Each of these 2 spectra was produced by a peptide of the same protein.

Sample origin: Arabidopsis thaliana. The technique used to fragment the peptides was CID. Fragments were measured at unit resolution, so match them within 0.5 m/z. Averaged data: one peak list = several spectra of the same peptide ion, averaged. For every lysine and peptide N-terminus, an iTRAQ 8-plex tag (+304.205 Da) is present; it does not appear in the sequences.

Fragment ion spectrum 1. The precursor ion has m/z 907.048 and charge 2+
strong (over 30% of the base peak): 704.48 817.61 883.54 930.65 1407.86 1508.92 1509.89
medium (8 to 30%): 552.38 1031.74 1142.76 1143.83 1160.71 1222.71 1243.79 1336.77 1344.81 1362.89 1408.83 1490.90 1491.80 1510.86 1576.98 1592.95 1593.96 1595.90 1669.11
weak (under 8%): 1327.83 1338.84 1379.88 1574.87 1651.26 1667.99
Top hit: TAGGLLLTETTK (prob. 0.99)
Annotated peaks:
552.38: y2
704.48: b5
817.61: b6
883.54: y5
930.65: b7
1031.74: b8
1142.76: b9-H2O
1143.83: b9-H2O+i
1160.71: b9
1222.71: y8
1243.79: b10-H2O
1336.77: y10
1344.81: b11-H2O
1362.89: b11
1407.86: y11
1408.83: y11+i

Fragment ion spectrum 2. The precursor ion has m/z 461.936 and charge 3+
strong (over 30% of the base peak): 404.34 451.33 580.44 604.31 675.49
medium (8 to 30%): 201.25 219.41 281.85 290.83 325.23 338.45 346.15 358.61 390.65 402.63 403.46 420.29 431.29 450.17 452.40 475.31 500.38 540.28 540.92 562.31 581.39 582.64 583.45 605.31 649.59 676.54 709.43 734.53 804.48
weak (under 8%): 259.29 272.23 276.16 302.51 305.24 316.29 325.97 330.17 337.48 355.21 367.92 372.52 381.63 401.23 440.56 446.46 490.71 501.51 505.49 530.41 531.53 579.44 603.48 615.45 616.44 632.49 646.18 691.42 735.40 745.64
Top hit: VAEAEEK (prob. 0.99)
Annotated peaks:
290.83: y2^2
338.45: b4^2
355.21: y3^2
390.65: y4^2
404.34: b1
451.33: y1
452.40: y1+i
475.31: b2
490.71: y6^2
580.44: y2
581.39: y2+i
604.31: b3
605.31: b3+i
675.49: b4
676.54: b4+i
691.42: y3-H2O
709.43: y3
804.48: b5

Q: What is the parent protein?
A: 20 kDa chaperonin, chloroplastic (CPN20, O65282).

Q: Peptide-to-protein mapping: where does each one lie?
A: VAEAEEK (171-177), TAGGLLLTETTK (178-189).

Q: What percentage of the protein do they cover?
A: Coverage = 19/253 residues = 8%.